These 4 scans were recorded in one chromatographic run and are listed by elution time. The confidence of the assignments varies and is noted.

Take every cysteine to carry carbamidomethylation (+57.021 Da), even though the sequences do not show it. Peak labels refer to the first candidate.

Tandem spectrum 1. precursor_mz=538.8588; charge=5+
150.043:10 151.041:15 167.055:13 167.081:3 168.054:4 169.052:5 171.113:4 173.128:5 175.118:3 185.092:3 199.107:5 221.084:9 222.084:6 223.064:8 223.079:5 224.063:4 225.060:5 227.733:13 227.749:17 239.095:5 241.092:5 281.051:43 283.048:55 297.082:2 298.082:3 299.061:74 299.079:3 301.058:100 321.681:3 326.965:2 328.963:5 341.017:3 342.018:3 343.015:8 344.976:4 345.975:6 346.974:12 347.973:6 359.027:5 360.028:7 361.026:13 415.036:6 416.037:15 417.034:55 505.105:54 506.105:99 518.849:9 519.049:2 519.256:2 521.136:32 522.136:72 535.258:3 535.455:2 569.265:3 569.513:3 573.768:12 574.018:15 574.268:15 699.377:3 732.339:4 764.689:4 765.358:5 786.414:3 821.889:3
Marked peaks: 175.118 y1; 321.681 y5++; 699.377 y6; 786.414 y7; 519.256 y10++; 821.889 y16++; 732.339 y22+++; 764.689 y23+++; 199.107 b2; 171.113 a2; 535.258 prec-H2O^5; 535.455 prec-NH3^5
Peptide matches:
- TPSLPN(+0.98)GTAAHGGPEQHGGHSGPELQR, probability 65%

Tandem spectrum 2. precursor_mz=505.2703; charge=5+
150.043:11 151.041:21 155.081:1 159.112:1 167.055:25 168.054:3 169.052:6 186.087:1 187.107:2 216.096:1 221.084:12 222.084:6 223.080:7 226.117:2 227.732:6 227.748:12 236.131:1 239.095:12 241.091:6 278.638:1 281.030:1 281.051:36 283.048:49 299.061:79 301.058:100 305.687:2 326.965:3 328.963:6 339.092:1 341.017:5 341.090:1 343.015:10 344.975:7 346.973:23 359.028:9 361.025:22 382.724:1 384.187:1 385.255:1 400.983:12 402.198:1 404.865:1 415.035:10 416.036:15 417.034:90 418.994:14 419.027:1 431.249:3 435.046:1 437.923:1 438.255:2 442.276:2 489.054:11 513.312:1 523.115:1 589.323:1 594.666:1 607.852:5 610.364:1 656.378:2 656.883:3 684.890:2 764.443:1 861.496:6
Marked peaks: 385.255 y3; 442.276 y4; 513.312 y5; 610.364 y6; 305.687 y6++; 764.443 y8; 382.724 y8++; 861.496 y9; 431.249 y9++; 607.852 y12++; 656.378 y13++; 437.923 y13+++; 684.890 y14++; 594.666 y17+++; 187.107 b2; 402.198 b5; 226.117 b3-H2O; 384.187 b5-H2O; 159.112 a2; 438.255 y13+++ isotope; 656.883 y13++ isotope
Peptide matches:
- VSGASPGGQQRQ(+0.98)GPPQKPPGPAGPIR, probability 35%
- VSGASPGGQ(+0.98)QRQGPPQKPPGPAGPIR, probability 25%
- VSGASPGGQQ(+0.98)RQGPPQKPPGPAGPIR, probability 25%

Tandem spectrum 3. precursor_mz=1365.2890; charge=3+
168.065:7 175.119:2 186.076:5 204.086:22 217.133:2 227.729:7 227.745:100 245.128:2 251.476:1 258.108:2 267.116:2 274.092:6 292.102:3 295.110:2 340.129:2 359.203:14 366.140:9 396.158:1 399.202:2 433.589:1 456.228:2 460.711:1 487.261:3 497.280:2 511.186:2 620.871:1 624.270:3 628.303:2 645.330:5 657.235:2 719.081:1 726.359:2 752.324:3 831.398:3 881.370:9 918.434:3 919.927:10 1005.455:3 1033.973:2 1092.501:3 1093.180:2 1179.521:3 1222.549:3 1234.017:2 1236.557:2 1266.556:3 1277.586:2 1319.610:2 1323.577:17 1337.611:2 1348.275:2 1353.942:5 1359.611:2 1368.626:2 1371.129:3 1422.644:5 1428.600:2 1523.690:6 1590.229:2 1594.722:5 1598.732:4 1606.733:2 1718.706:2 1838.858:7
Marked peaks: 175.119 y1; 359.203 y3; 487.261 y4; 645.330 y6; 831.398 y8; 918.434 y9; 1005.455 y10; 1092.501 y11; 1179.521 y12; 1266.556 y13; 1323.577 y14; 1422.644 y15; 1523.690 y16; 1594.722 y17; 1838.858 y19; 919.927 y19++; 1033.973 y22++; 1371.129 y28++; 1606.733 y32++; 295.110 b2; 396.158 b3; 511.186 b4; 624.270 b5; 752.324 b6; 881.370 b7; 245.128 y2-NH3; 628.303 y6-NH3; 267.116 a2
Peptide matches:
- MYTDIQEPM(+15.99)LNAAQEQFGGNPFATVGSSSSSGEGTQPSR picked at isotope +1, probability 55%
- MYTDIQEP(+15.99)MLNAAQEQFGGNPFATVGSSSSSGEGTQPSR picked at isotope +1, probability 30%
Too few site-determining ions to place the modification firmly.

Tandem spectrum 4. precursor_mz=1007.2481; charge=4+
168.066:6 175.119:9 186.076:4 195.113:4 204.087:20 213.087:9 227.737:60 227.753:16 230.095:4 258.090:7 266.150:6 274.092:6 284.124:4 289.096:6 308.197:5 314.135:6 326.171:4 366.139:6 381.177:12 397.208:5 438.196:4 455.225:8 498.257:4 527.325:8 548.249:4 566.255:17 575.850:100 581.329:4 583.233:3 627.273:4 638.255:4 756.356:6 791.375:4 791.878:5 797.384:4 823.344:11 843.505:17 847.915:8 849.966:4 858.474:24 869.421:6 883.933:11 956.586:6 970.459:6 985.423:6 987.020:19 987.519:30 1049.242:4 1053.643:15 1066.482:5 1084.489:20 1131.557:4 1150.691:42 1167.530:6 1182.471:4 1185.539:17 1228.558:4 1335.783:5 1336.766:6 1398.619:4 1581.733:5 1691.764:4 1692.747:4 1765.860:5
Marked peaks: 175.119 y1; 843.505 y8; 956.586 y9; 1053.643 y10; 527.325 y10++; 1150.691 y11; 575.850 y11++; 1335.783 y13; 858.474 y17++; 987.020 y19++; 985.423 b10; 1084.489 b11; 1185.539 b12; 1581.733 b16; 1765.860 b18; 849.966 y17-NH3++; 583.233 b6-H2O; 1066.482 b11-H2O; 1167.530 b12-H2O; 195.113 internal PP; 213.087 internal PD; 230.095 internal PC-CO; 258.090 internal PC; 266.150 internal PPA; 284.124 internal PAN(+0.98); 289.096 internal CQ; 308.197 internal PPL; 314.135 internal TPD; 326.171 internal PDL; 381.177 internal PPAN(+0.98); 397.208 internal PDLA; 438.196 internal PPAN(+0.98)G; 566.255 internal PPAN(+0.98)GQ; 581.329 internal PDLALA; 627.273 internal PDTGQQ; 987.519 y19++ isotope
Peptide matches:
- EGTPDTGQQAVTPDLALACQPCPPAN(+0.98)GQPPLGSLQALVR, probability 85%
Molecular formula: C171H277N49O59S2

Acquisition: Proteins were proteolysed with trypsin. For these spectra the fragmentation method was HCD.